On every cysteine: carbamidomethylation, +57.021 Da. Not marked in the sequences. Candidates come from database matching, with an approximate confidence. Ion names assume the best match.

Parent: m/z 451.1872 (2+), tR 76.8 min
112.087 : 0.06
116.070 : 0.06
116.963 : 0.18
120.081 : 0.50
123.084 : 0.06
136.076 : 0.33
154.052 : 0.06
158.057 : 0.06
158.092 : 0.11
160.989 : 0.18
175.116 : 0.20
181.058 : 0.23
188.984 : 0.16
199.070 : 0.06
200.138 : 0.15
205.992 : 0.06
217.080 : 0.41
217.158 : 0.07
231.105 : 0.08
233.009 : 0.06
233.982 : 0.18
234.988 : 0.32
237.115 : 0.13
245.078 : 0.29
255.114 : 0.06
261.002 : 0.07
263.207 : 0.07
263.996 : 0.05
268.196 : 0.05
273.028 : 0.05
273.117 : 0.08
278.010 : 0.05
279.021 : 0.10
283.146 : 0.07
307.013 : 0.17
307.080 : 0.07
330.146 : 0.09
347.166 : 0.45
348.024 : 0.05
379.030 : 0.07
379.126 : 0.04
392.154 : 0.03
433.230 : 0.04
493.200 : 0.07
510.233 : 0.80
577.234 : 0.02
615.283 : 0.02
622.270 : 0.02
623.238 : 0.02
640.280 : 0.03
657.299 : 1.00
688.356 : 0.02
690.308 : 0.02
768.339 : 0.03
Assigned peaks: y1 +R = 175.116 | y3 +GD = 347.166 | y4 +Y = 510.233 | y5 +F = 657.299 | b2 +DE = 245.078 | y1-NH3 = 158.092 | y2-NH3 = 273.117 | y3-NH3 = 330.146 | y4-NH3 = 493.200 | y5-NH3 = 640.280 | y6-H2O = 768.339 | a2 = 217.080 | imm R-NH3 = 112.087 | imm F = 120.081 | imm Y = 136.076
Top candidate: DEFYGDR
Estimated confidence: 0.90
Cleavages seen: 4 of 6; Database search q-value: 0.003; Neutral mass: 900.360 Da; Residues whose order the peaks leave open: D1-E2, G5-D6

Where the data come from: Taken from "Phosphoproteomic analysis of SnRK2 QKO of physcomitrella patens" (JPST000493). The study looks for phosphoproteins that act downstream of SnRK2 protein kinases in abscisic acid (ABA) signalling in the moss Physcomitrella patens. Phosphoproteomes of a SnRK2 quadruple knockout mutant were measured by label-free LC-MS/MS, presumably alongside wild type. Sample conditions: organism: Physcomitrella patens. Proteins were subjected to digestion with trypsin. Spectrometer: TripleTOF 5600.